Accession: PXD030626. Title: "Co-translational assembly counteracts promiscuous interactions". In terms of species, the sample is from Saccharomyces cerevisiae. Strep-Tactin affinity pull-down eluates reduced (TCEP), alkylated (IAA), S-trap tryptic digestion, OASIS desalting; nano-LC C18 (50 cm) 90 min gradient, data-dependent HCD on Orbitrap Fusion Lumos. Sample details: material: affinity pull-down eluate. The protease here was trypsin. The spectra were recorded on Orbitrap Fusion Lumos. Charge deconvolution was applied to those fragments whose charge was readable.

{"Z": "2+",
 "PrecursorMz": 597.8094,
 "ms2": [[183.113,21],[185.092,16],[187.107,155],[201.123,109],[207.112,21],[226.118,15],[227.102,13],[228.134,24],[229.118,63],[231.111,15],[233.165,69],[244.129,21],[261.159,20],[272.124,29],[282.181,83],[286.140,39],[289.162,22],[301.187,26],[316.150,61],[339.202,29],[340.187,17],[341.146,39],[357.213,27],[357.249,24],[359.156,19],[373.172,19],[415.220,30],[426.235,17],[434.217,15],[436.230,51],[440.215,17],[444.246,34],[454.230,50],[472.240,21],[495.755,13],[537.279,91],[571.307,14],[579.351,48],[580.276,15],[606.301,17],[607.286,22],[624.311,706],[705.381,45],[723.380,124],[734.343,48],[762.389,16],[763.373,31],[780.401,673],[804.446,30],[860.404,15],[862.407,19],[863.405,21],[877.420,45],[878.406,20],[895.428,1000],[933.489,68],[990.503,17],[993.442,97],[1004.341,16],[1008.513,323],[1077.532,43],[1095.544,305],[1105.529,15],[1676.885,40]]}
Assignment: VSIDGVSTFNR
Reliability: confident, 99%
PTMs: none
Formula: C51H83N15O18
Theoretical neutral mass: 1193.6041 Da
Mass error: +0.2 ppm
Bonds covered: 9 of 10
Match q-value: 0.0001
From protein: Uncharacterized protein YOL036W (YOL036W, Q08206)
Residues: 582-592
Species: Saccharomyces cerevisiae
Assigned peaks:
| m/z | ion |
|---|---|
| 289.16 | y2 +NR |
| 436.23 | y3 +F |
| 537.28 | y4 +T |
| 624.31 | y5 +S |
| 723.38 | y6 +V |
| 780.40 | y7 +G |
| 895.43 | y8 +D |
| 1008.51 | y9 +I |
| 1095.54 | y10 +S |
| 187.11 | b2 +VS |
| 415.22 | b4 +ID |
| 472.24 | b5 +G |
| 571.31 | b6 +V |
| 606.30 | y5-H2O |
| 607.29 | y5-NH3 |
| 762.39 | y7-H2O |
| 763.37 | y7-NH3 |
| 877.42 | y8-H2O |
| 878.41 | y8-NH3 |
| 990.50 | y9-H2O |
| 495.76 | y9-H2O++ |
| 1077.53 | y10-H2O |
| 282.18 | b3-H2O |
| 454.23 | b5-H2O |
| 444.25 | a5 |
| 183.11 | SI-H2O internal |
| 201.12 | SI internal |
| 226.12 | GVS-H2O internal |
| 229.12 | ID internal |
| 244.13 | GVS internal |
| 272.12 | DGV internal |
| 286.14 | IDG internal |
| 316.15 | SID internal |
| 359.16 | DGVS internal |
| 373.17 | SIDG internal |